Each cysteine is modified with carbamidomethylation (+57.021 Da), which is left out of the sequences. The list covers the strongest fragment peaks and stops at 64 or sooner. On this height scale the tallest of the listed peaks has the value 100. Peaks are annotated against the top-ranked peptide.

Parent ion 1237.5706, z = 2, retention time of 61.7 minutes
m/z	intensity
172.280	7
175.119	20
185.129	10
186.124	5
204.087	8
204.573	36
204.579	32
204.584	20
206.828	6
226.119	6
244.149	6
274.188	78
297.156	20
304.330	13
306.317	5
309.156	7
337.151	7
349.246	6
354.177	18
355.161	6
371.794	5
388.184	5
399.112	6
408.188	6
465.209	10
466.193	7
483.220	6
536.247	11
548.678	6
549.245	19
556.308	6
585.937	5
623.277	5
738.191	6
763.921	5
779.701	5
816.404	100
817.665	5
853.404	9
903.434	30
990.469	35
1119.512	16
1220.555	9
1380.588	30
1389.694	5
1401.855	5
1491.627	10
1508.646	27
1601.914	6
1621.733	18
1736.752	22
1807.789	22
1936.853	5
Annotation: y1 +R (175.119), y2 +V (274.188), y4 +CD (549.245), y7 +PGI (816.404), y8 +S (903.434), y9 +S (990.469), y10 +E (1119.512), y11 +T (1220.555), y12 +C (1380.588), y13 +Q (1508.646), y14 +I (1621.733), y15 +D (1736.752), y16 +A (1807.789), b2 +AI (185.129), b9 (853.404), y13-17 (1491.627), internal GPA (226.119), internal PAQ (297.156), internal GPAQ (354.177), internal EGPA (355.161), internal PAQAD (483.220)
Call: AIEGPAQADIQCTESSPGICDVR
Confidence in the match: 99%
Alternative assignments: -
Calculated mass: 2473.1213 Da; Explained intensity: 65%; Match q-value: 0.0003; Neutral mass: 2473.127 Da; Termini: one end was not made by the enzyme; Order taken from the database: A1-I2, E3-Q7, P17-I19, C20-D21

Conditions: The protease used was trypsin. Instrument: Q Exactive.